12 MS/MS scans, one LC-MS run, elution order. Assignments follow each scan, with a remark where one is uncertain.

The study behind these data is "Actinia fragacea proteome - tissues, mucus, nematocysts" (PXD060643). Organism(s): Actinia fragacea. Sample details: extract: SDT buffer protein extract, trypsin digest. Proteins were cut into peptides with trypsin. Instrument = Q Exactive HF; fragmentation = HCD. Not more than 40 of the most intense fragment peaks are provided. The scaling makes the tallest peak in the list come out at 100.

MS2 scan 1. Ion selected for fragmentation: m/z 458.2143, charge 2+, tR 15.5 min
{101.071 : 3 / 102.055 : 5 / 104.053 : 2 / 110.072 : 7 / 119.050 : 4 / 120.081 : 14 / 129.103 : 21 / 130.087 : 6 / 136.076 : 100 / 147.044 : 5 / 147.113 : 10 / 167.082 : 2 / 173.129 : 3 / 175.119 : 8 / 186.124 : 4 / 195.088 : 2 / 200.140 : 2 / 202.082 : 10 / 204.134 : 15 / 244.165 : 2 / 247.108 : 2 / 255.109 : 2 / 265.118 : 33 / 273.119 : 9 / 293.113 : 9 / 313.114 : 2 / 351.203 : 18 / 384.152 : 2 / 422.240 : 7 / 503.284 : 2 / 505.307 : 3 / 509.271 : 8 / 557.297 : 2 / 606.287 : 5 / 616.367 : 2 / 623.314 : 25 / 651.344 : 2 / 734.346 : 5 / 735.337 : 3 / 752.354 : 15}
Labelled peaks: 102.055 imm(E), 120.081 imm(F), 129.103 y1-18, 130.087 y1-17, 136.076 imm(Y), 147.113 y1, 186.124 y2-18, 202.082 NS internal, 204.134 y2, 255.109 NSA-18 internal, 265.118 a2, 273.119 NSA internal, 293.113 b2, 351.203 y3, 422.240 y4, 509.271 y5, 606.287 y6-17, 623.314 y6, 734.346 y7-18, 735.337 y7-17, 752.354 y7
Hits: {"YENSAFGK": "firm, 99%"}
Bond coverage: 7 of 7
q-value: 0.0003
Cleavage: one end was not made by the enzyme

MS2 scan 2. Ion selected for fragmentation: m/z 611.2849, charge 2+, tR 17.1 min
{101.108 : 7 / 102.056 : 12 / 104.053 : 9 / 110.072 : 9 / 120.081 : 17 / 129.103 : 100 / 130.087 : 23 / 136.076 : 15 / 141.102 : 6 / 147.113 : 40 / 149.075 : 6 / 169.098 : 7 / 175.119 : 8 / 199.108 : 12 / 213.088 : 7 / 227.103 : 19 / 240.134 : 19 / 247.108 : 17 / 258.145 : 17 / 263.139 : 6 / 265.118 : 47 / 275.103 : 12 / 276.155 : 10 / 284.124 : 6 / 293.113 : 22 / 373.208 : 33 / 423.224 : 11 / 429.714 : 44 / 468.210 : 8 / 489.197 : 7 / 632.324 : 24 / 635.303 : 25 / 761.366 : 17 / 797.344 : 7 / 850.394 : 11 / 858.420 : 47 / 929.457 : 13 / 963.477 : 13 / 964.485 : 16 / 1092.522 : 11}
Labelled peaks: nothing assigned
Hits: not identified

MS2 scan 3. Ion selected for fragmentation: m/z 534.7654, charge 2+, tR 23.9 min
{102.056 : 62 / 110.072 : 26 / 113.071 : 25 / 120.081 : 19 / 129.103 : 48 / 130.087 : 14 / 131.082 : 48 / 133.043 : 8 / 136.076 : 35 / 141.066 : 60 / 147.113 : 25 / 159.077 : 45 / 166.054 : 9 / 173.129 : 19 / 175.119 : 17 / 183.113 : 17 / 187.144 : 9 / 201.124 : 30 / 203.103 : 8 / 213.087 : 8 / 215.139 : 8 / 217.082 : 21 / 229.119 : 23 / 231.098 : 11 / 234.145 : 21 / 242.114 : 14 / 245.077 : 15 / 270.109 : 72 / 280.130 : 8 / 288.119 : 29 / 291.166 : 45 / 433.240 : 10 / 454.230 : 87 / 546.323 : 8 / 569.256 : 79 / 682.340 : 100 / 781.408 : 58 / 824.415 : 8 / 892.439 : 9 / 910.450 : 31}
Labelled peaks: 102.056 imm(E), 129.103 y1-18, 130.087 y1-17, 131.082 a2, 136.076 imm(Y), 141.066 b2-18, 147.113 y1, 159.077 b2, 201.124 EV-28 internal, 203.103 TE-28 internal, 213.087 TE-18 internal, 229.119 EV internal, 231.098 TE internal, 234.145 y2, 270.109 b3-18, 288.119 b3, 291.166 y3, 454.230 y4, 569.256 y5, 682.340 y6, 781.408 y7, 892.439 y8-18, 910.450 y8
Hits: {"GTEVIDYGSK": "firm, 99%"}
Bond coverage: 8 of 9
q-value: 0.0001
Cleavage: one end was not made by the enzyme

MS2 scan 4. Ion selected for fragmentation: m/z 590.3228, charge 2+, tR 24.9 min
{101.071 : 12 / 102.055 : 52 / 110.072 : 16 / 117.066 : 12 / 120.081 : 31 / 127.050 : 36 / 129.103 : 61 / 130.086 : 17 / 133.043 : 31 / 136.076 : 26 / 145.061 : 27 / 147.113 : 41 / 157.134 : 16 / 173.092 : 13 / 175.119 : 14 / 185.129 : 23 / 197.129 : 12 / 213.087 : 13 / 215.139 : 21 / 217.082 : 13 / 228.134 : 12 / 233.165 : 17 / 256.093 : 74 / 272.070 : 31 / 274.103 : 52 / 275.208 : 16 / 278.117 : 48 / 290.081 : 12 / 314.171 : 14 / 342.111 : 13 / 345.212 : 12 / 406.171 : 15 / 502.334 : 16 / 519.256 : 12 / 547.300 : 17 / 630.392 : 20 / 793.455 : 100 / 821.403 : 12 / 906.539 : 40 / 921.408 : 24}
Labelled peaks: 101.071 imm(Q), 102.055 imm(E), 117.066 a2, 127.050 b2-18, 129.103 y1-18, 130.086 y1-17, 136.076 imm(Y), 145.061 b2, 147.113 y1, 217.082 SE internal, 228.134 NL internal, 256.093 b3-18, 274.103 b3, 275.208 y2, 406.171 YQN internal, 502.334 y4, 519.256 IYQN internal, 630.392 y5, 793.455 y6, 906.539 y7
Hits: {"GSEIYQNLKK": "firm, 99%"}
Bond coverage: 7 of 9
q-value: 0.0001
Cleavage: one end was not made by the enzyme

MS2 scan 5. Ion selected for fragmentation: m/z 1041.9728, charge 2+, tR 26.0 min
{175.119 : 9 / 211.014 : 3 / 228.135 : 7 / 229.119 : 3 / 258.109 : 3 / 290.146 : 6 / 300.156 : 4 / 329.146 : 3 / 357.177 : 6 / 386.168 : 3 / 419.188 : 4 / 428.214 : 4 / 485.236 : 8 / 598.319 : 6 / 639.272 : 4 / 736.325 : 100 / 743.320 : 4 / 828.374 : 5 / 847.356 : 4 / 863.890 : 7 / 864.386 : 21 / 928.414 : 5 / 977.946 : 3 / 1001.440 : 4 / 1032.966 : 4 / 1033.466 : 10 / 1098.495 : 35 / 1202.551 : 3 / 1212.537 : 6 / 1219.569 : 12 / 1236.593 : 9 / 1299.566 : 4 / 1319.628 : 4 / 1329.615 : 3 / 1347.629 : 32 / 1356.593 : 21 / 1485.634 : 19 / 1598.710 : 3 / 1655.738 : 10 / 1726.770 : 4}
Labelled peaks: nothing assigned
Hits: not identified

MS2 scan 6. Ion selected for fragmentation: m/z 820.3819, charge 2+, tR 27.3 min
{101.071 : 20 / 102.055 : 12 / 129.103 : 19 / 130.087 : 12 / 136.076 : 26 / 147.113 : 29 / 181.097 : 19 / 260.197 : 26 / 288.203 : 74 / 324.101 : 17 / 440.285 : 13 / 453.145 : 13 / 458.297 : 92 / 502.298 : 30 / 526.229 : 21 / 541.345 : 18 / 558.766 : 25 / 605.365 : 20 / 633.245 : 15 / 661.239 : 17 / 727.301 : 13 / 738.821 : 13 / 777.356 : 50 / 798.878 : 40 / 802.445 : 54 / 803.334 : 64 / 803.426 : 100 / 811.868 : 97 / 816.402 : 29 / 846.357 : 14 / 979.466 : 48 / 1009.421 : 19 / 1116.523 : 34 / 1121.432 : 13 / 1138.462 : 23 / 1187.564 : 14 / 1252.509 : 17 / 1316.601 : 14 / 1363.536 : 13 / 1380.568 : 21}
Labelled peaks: 101.071 imm(Q), 102.055 imm(E), 129.103 y1-18, 130.087 y1-17, 136.076 imm(Y), 147.113 y1, 260.197 y2, 502.298 y4, 727.301 b6-18, 738.821 b12-17^2+, 811.868 prec-17^2+, 846.357 b7, 1009.421 b8, 1121.432 b9-17, 1138.462 b9, 1252.509 b10, 1363.536 b11-17, 1380.568 b11
Hits: {"[Carbamyl]-ATEREDTYENQIK": "fair, 70%"}

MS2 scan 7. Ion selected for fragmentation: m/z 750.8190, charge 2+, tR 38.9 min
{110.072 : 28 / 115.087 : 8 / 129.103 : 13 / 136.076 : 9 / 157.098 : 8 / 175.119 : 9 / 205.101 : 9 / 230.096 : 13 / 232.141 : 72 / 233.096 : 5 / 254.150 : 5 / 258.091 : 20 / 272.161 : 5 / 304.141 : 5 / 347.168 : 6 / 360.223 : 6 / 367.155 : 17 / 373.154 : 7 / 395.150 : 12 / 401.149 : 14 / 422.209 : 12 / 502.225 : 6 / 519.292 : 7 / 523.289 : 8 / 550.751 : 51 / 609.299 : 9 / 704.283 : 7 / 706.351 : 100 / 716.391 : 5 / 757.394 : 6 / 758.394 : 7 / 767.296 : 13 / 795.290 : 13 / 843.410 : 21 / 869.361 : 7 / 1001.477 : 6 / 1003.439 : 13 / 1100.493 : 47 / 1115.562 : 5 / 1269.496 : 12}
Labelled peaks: 110.072 imm(H), 136.076 imm(Y), 175.119 y1, 230.096 PC[Carbamidomethyl]-28 internal, 232.141 y2, 258.091 PC[Carbamidomethyl] internal, 347.168 y3, 373.154 a4, 395.150 PC[Carbamidomethyl]H internal, 401.149 b4, 422.209 y7^2+, 502.225 y8^2+, 550.751 y9^2+, 609.299 y5, 706.351 y6, 767.296 a7, 795.290 b7, 843.410 y7, 1003.439 y8, 1100.493 y9, 1269.496 b11
Hits: {"C[Pyro-carbamidomethyl]GSLPC[Carbamidomethyl]HPYVDGR": "fair, 70%"}

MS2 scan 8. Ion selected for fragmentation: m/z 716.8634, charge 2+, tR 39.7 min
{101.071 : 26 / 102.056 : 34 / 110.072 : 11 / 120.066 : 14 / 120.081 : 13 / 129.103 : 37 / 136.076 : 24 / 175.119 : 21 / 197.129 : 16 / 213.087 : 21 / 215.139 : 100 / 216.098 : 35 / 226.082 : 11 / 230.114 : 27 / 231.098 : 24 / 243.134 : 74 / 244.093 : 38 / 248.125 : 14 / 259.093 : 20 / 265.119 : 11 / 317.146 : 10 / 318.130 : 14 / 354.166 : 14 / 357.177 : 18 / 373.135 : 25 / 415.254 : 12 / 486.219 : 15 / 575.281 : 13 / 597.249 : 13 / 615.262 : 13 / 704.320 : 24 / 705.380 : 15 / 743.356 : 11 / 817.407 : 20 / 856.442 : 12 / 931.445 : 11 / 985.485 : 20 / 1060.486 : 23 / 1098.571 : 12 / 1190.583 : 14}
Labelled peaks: 101.071 imm(Q), 102.056 y1-18, 120.066 y1, 215.139 a2, 216.098 SQ internal, 226.082 EN-18 internal, 230.114 y2-18, 231.098 y2-17, 243.134 b2, 244.093 EN internal, 248.125 y2, 259.093 EE internal, 317.146 y3-18, 318.130 y3-17, 357.177 b3, 373.135 ENE internal, 486.219 b4, 597.249 b5-18, 615.262 b5, 705.380 y6, 856.442 b7, 985.485 b8, 1098.571 b9, 1190.583 y10
Hits: {"IENEELKELSQT": "firm, 99%"}
Bond coverage: 10 of 11
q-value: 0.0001
Cleavage: one end was not made by the enzyme

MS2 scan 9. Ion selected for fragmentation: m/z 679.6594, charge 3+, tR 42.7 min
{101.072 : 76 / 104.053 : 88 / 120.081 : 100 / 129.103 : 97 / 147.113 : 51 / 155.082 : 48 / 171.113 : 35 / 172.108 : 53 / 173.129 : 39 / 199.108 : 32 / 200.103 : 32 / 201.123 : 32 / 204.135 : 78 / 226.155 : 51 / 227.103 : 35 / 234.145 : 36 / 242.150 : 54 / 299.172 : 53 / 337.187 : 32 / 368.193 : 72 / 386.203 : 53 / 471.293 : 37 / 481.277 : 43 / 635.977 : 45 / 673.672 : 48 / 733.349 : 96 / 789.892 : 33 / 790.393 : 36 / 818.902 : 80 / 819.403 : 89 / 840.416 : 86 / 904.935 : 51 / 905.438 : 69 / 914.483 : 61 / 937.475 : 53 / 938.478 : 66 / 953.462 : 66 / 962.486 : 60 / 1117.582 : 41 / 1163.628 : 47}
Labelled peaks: 101.072 imm(Q), 104.053 imm(M), 120.081 imm(F), 129.103 y1-18, 147.113 y1, 234.145 y2, 635.977 y17^3+, 733.349 y13^2+, 789.892 y14^2+, 790.393 y14^2+ M+1, 840.416 y15^2+, 904.935 y16^2+, 905.438 y16^2+ M+1, 953.462 y17^2+
Hits: {"MPETLPDRSEVASFDQSK": "good, 90%"}
Bond coverage: 7 of 17
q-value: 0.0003
Cleavage: one end was not made by the enzyme

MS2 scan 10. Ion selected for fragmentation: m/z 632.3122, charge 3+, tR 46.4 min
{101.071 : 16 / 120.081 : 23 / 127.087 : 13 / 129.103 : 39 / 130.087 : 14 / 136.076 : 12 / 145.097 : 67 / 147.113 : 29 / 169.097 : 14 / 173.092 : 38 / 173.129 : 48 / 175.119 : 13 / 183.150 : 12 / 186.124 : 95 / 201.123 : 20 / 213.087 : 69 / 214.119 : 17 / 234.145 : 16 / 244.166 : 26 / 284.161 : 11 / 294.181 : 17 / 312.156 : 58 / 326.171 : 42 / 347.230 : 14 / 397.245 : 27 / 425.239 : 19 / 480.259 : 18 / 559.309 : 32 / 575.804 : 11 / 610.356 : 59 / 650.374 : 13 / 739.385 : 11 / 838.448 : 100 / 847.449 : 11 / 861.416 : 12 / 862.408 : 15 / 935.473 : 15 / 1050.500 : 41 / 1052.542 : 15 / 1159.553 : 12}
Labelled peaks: 120.081 imm(F), 129.103 y1-18, 130.087 y1-17, 145.097 a2, 147.113 y1, 173.092 b2, 234.145 y2, 326.171 DIP internal, 347.230 y3, 559.309 y5
Hits: {"TAEDVGFEKEDIPDLSK isolated at M+2": "good, 90%"}
Bond coverage: 5 of 16
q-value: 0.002

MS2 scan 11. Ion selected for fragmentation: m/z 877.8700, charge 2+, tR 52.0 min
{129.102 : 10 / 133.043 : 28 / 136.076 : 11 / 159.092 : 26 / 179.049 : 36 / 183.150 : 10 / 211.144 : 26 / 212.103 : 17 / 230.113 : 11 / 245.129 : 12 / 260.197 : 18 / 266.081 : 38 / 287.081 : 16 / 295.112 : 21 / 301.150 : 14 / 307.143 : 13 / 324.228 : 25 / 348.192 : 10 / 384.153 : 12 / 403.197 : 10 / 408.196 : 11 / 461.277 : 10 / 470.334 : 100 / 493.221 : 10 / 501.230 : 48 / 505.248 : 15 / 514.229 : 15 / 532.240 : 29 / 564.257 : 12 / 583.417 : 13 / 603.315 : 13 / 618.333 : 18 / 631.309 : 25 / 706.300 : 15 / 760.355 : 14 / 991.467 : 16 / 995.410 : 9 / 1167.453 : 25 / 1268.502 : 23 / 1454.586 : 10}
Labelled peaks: 129.102 y1-18, 133.043 imm(C(cam)), 159.092 imm(W), 212.103 b3-18, 230.113 b3, 301.150 b4, 307.143 y2, 493.221 y3, 564.257 y4, 995.410 y8, 1167.453 y10, 1268.502 y11, 1454.586 y12
Hits: {"ATGAWTGN[Deamidated]ANMDAWC[Carbamidomethyl]K": "good, 95%"}
Bond coverage: 8 of 15
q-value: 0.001

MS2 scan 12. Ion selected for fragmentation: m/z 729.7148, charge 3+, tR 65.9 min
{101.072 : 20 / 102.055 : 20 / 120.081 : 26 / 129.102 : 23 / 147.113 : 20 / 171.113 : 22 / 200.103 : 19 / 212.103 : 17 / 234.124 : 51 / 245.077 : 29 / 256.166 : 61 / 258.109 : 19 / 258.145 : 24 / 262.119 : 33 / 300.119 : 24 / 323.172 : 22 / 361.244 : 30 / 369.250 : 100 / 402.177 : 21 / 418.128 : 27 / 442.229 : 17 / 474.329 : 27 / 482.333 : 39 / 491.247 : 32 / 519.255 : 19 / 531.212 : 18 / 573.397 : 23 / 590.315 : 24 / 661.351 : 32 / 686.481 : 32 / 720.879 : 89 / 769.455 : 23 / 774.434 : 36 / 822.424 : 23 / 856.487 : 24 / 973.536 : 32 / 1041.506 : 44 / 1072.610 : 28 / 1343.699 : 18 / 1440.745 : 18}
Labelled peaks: 101.072 imm(Q), 102.055 imm(E), 120.081 imm(F), 129.102 y1-18, 147.113 y1, 234.124 a2, 258.145 y2-18, 262.119 b2, 323.172 PPQ internal, 402.177 b4-18, 491.247 y5, 519.255 b5, 590.315 y6, 661.351 y7, 720.879 y14^2+, 774.434 y8, 1343.699 y13, 1440.745 y14
Hits: {"NFSAVINPPQAC[Carbamidomethyl]ILAVGGTEK isolated at M+1": "good, 85%"}
Bond coverage: 9 of 20
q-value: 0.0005